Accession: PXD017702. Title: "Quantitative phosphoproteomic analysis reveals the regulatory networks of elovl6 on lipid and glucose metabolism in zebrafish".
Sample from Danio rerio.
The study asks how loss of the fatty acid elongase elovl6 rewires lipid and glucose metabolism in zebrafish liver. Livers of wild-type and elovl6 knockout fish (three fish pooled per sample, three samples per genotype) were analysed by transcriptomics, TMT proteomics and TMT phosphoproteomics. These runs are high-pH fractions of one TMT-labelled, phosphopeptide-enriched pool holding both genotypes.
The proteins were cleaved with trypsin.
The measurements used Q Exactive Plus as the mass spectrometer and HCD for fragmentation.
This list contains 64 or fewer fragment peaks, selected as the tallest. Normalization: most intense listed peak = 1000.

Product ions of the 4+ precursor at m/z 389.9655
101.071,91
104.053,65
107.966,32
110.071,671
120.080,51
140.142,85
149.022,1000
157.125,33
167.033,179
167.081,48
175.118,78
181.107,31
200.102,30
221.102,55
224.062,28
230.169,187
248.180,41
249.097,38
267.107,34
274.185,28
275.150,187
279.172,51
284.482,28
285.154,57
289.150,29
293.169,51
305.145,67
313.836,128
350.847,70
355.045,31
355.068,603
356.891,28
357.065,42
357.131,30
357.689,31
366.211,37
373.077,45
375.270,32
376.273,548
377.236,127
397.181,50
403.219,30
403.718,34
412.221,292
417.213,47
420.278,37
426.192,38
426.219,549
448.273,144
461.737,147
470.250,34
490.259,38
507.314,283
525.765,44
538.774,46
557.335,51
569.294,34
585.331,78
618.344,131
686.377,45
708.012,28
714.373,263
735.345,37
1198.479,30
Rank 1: [+229.1629]-FAHEHAQMK[+229.1629] - 0.99
Modified residues: a TMT 6/10/11-plex tag on the N-terminus and a TMT 6/10/11-plex tag on K9
Molecular formula: C64[13C]8H111N17[15N]2O17S
Calculated mass: 1555.8335 Da
Mass error: -0.4 ppm
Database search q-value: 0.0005
Measured neutral mass: 1555.833 Da
Order taken from the database: none
Assigned peaks: 376.273 is y1, 507.314 is y2, 377.236 is b1, 448.273 is b2, 585.331 is b3, 293.169 is b3++, 714.373 is b4, 357.689 is b4++, 426.219 is b5++, 284.482 is b5+++, 461.737 is b6++, 525.765 is b7++, 350.847 is b7+++, 618.344 is y3-NH3, 417.213 is b5-H2O++, 420.278 is a2, 557.335 is a3, 686.377 is a4, 200.102 is int AQ, 249.097 is int HE-H2O, 267.107 is int HE, 101.071 is immonium Q, 104.053 is immonium M, 110.071 is immonium H, 120.080 is immonium F, 230.169 is tag ion